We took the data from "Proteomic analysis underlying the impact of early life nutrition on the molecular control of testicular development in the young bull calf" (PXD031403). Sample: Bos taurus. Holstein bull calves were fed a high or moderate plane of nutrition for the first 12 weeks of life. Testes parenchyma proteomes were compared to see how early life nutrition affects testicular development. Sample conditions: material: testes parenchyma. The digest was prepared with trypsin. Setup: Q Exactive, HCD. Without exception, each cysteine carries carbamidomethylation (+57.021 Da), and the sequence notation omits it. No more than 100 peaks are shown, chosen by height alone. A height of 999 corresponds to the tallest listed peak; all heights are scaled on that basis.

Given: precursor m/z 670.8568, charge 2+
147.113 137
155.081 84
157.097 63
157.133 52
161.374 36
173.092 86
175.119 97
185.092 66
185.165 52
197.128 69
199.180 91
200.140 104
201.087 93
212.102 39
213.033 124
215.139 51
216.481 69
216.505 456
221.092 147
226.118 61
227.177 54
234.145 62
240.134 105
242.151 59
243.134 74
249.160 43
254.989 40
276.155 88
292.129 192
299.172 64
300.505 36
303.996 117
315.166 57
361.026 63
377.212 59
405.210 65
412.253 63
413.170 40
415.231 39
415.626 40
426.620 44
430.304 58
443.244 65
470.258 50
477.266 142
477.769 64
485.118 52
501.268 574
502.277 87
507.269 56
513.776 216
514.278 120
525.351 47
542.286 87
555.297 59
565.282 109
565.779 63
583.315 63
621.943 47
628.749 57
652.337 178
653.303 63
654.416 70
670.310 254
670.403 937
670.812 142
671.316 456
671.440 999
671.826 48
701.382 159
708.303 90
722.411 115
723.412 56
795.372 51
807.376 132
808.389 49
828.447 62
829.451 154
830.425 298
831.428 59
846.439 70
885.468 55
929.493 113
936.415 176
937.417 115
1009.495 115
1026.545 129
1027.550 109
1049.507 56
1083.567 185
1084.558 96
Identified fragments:
147.11 y1 +K
276.16 y2 +E
501.27 y4 +PQ
701.38 y6 +TV
830.43 y7 +E
929.49 y8 +V
1026.55 y9 +P
513.78 y9^2+
1083.57 y10 +G
542.29 y10^2+
315.17 b4
240.13 b3-H2O
514.28 y9^2+ isotope
831.43 y7 isotope
1027.55 y9 isotope
Best hit: ASVGPVETVPQEK
Reliability: 0.99
Molecular formula: C58H97N15O21; Precursor error: +0.5 ppm; Intensity explained: 22%; Peptide ends: one end was not made by the enzyme; Order taken from the database: A1-V3, T8-V9, P10-Q11